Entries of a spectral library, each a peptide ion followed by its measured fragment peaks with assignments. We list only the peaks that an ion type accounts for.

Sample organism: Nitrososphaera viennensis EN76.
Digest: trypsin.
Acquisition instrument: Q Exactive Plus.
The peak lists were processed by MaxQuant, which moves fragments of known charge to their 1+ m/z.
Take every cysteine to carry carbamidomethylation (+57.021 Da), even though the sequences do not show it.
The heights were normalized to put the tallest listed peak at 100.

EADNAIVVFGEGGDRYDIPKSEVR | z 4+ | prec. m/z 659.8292
[
183.077=6 = b2-H2O
185.129=4 = internal-AI
185.165=9 = internal-IV-CO
186.087=2 = internal-NA
199.144=8 = internal-VV
201.086=3 = b2
205.097=1 = internal-FG
213.160=11 = internal-IV
226.155=1 = internal-PK
230.077=9 = internal-DN
274.188=10 = y2
284.197=3 = internal-AIV
298.103=5 = b3-H2O
299.171=3 = internal-NAI
301.114=10 = internal-ADN
312.228=1 = internal-IVV
372.152=2 = internal-ADNA
412.146=8 = b4-H2O
413.132=5 = b4-NH3
414.199=2 = internal-DNAI
483.182=34 = b5-H2O
490.263=4 = y4
501.194=4 = b5
596.270=2 = b6-H2O
618.356=3 = y5
715.409=20 = y6
717.876=2 = y12^2+
828.495=10 = y7
1068.554=2 = y19^2+
1262.683=4 = y10
1491.757=14 = y13
1620.793=7 = y14
1677.820=49 = y15
1806.868=5 = y16-H2O
1824.888=100 = y16
1905.942=1 = y17-H2O
1923.958=58 = y17
2023.025=28 = y18
]
Match probability: 0.99

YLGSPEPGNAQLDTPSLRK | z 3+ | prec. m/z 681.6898
[
145.060=2 = internal-GS
199.108=7 = internal-TP
227.103=19 = internal-PE
249.160=81 = a2
269.125=8 = internal-PGN
277.155=37 = b2
300.696=2 = y5^2+
334.176=10 = b3
340.161=3 = internal-PGNA
351.218=1 = y6^2+
421.209=1 = b4
468.220=6 = internal-PGNAQ
600.385=22 = y5
689.874=3 = y13-H2O^2+
701.434=23 = y6
816.458=22 = y7
855.456=2 = y16^2+
883.965=3 = y17^2+
929.546=11 = y8
1057.605=13 = y9
1128.639=5 = y10
1379.725=10 = y13-NH3
1396.755=100 = y13
1622.847=29 = y15
]
Match probability: 0.99